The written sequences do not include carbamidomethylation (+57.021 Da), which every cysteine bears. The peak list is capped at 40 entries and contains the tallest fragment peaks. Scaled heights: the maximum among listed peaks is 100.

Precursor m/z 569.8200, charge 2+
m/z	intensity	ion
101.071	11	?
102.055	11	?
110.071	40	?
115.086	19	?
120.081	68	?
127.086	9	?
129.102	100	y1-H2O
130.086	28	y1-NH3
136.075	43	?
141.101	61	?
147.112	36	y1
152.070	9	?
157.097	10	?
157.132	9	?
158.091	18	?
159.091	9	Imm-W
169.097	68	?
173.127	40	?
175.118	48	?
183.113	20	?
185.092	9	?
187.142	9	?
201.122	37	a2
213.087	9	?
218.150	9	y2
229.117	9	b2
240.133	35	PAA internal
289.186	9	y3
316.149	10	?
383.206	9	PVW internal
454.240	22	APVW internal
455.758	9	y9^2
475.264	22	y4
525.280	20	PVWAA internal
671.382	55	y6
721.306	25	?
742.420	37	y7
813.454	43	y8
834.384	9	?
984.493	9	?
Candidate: LDPAAPVWAAK
Match confidence: good, 90%
Mods: none | Precursor mass error: +6.3 ppm | Bond coverage: 8 of 10 | Protein: SH3 and multiple ankyrin repeat domains protein 3 (SHANK3, Q9BYB0) | Protein positions: 101-111 | Measured neutral mass: 1137.625 Da | Order not fixed by the main ion series: L1-D2, P6-V7

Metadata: The biological material was derived from Homo sapiens. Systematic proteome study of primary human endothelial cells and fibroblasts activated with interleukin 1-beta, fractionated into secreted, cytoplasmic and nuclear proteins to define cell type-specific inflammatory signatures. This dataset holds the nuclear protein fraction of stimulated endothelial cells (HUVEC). Sample conditions: strain: HUVEC (primary human umbilical vein endothelial cells); material: endothelial cells; treatment: interleukin 1-beta; extract: nuclear protein fraction; method: label-free DDA, Q Exactive. Proteins were subjected to digestion with trypsin. Fragmentation method: HCD.